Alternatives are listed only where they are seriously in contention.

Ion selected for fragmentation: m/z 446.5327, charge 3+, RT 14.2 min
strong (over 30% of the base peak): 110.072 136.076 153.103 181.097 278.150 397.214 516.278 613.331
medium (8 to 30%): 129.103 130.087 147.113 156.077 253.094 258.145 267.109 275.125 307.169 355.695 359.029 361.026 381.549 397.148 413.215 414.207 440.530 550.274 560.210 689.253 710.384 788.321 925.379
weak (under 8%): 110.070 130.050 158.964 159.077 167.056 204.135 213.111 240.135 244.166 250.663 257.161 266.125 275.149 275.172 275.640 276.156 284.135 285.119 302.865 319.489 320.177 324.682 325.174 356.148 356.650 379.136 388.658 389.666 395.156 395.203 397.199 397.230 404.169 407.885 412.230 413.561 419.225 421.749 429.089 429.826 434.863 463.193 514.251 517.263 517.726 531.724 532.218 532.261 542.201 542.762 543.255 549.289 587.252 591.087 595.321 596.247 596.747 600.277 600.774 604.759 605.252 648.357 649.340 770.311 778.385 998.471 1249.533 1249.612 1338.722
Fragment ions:
147.113  y1
276.156  y2
413.215  y3
550.274  y4
275.640  y4(2+)
649.340  y5
325.174  y5(2+)
778.385  y6
998.471  y8
543.255  y9(2+)
600.774  y10(2+)
253.094  b2
397.148  b4
560.210  b5
689.253  b6
788.321  b7
925.379  b8
463.193  b8(2+)
531.724  b9(2+)
596.247  b10(2+)
129.103  y1-H2O
130.087  y1-NH3
258.145  y2-H2O
395.203  y3-H2O
532.261  y4-H2O
379.136  b4-H2O
542.201  b5-H2O
770.311  b7-H2O
532.218  a5
440.530  precursor-H2O(3+)
404.169  int(HHQ[Deamidated])
110.072  immonium H
136.076  immonium Y
596.747  b10(2+) isotope
Ranked matches: {"HDSGYEVHHQ[Deamidated]K": 0.90}
Molecular formula: C57H80N18O20
Error: -2.5 ppm
Explained intensity: 38%
Backbone bonds with an ion: 10 of 10
Source protein: Amyloid-beta precursor protein (APP, P05067)
Position in protein: 677-687
Organism: Homo sapiens
Measured neutral mass: 1336.576 Da
Order not shown by the fragments: none

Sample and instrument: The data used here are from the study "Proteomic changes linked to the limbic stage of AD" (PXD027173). Sample: Homo sapiens. Experimental condition: material: brain tissue, entorhinal cortex; clinical group: Alzheimer's disease (Braak stage III-IV); extract: Fe(III)-IMAC phosphopeptide enrichment. Proteolysis: trypsin. The instrument was Q Exactive HF, and the fragmentation method was HCD.